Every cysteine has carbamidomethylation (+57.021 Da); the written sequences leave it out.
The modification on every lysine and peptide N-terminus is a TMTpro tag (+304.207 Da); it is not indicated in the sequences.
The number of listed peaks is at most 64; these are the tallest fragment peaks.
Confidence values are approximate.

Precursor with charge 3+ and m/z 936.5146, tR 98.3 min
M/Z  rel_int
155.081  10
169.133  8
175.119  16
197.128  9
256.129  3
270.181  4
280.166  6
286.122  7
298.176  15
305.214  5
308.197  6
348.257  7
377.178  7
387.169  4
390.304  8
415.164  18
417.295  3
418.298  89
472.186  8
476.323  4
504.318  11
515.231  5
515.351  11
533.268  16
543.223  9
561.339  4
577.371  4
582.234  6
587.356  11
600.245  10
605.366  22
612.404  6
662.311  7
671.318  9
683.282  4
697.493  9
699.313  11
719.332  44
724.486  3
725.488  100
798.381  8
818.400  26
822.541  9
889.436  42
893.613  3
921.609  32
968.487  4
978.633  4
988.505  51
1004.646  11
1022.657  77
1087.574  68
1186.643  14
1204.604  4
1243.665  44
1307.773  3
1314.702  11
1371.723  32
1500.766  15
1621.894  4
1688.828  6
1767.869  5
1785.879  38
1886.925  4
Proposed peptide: LPPLPVTPGMEGAGVVVAVGEGVSDR
Reliability: 0.99
Other candidates: none found
Error: -0.1 ppm
Backbone bonds with an ion: 22 of 25
From protein: Synaptic vesicle membrane protein VAT-1 homolog (Vat1, Q3MIE4)
Precursor neutral mass: 2806.522 Da
Interpreted peaks: 175.119 is y1 +R, 377.178 is y3 +SD, 533.268 is y5 +GV, 662.311 is y6 +E, 719.332 is y7 +G, 818.400 is y8 +V, 889.436 is y9 +A, 988.505 is y10 +V, 1087.574 is y11 +V, 1186.643 is y12 +V, 1243.665 is y13 +G, 1314.702 is y14 +A, 1371.723 is y15 +G, 1500.766 is y16 +E, 1688.828 is y18 +GM, 1785.879 is y19 +P, 1886.925 is y20 +T, 418.298 is b1 +L, 515.351 is b2 +P, 612.404 is b3 +P, 725.488 is b4 +L, 822.541 is b5 +P, 921.609 is b6 +V, 1022.657 is b7 +T, 1307.773 is b10 +PGM, 1621.894 is b14, 1767.869 is y19-H2O, 1004.646 is b7-H2O, 390.304 is a1, 697.493 is a4, 893.613 is a6, 155.081 is internal PG, 169.133 is internal PV-CO, 197.128 is internal PV, 256.129 is internal TPG, 270.181 is internal VVA, 280.166 is internal PVT-H2O, 286.122 is internal PGM, 298.176 is internal PVT, 308.197 is internal PPL, 387.169 is internal TPGM, 415.164 is internal PGME, 472.186 is internal PGMEG, 504.318 is internal PPLPV, 543.223 is internal PGMEGA, 605.366 is internal PPLPVT, 305.214 is whole tag

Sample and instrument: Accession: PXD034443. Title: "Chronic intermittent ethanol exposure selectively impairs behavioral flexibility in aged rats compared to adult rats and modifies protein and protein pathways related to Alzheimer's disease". organism=Rattus norvegicus. Protein cleavage by trypsin. What were the spectra measured on? Q Exactive HF.